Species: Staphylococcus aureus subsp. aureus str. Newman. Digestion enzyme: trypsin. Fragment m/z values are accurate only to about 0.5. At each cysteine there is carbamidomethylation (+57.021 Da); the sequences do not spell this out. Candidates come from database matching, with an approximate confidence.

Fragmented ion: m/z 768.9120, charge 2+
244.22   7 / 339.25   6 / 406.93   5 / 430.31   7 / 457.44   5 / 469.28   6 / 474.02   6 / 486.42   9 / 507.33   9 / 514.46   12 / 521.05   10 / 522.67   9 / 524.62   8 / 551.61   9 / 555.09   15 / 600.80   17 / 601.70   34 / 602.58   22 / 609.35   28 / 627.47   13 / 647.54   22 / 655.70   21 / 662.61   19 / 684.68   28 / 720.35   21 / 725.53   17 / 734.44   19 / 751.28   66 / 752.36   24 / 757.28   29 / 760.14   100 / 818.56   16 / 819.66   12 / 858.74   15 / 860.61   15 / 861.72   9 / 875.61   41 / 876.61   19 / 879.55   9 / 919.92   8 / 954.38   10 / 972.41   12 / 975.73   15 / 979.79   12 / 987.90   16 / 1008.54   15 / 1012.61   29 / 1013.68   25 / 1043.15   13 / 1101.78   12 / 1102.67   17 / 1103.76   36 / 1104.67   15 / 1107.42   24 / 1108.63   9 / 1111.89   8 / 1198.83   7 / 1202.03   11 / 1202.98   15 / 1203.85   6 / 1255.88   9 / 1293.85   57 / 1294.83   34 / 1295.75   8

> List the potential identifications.
PALGSVHGPYKGEPK
How sure: 99%

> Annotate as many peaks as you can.
p-H2O++ 760.14, b13 1293.85, y8 875.61, b13 13C 1294.83, y9 1012.61, b7 662.61, y8 13C 876.61, y7 818.56, b10 979.79, b6-H2O 507.33, y12 1255.88, y10 1111.89, y4 430.31, y2 244.22, y11 1198.83, b4 339.25